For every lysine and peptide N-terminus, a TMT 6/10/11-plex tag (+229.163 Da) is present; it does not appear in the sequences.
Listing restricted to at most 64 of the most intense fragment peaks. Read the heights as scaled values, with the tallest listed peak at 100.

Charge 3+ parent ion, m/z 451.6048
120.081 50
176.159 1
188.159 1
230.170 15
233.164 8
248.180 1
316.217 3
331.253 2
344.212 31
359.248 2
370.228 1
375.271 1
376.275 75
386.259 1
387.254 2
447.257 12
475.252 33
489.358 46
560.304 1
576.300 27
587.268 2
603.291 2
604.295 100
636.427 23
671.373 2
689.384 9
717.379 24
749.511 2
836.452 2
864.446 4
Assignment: NMEIFIK 0.99
Monoisotopic mass: 1351.7939 Da
Precursor mass error: -1.0 ppm
Bonds covered: 6 of 6
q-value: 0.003
From protein: Proline dehydrogenase 1, mitochondrial (slgA, Q04499)
Location: 272-278
Taxon: Drosophila melanogaster
Observed mass: 1351.793 Da
Ions assigned: 376.275: y_1+, 489.358: y_2+, 636.427: y_3+, 749.511: y_4+, 344.212: b_1+, 475.252: b_2+, 604.295: b_3+, 717.379: b_4+, 864.446: b_5+, 359.248: y_1-NH3+, 587.268: b_3-NH3+, 316.217: a_1+, 447.257: a_2+, 576.300: a_3+, 689.384: a_4+, 836.452: a_5+, 120.081: immonium F, 230.170: cleaved tag

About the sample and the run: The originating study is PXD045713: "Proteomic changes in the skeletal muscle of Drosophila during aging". This sample is of Drosophila melanogaster origin. Sample details: run type: fraction series; strain: w1118; material: thorax (skeletal muscle), male; mixed conditions: age 1 week and 8 weeks; fraction: 3. Peptides were generated by digestion with trypsin. Mass spectrometer Orbitrap Fusion, fragmentation HCD.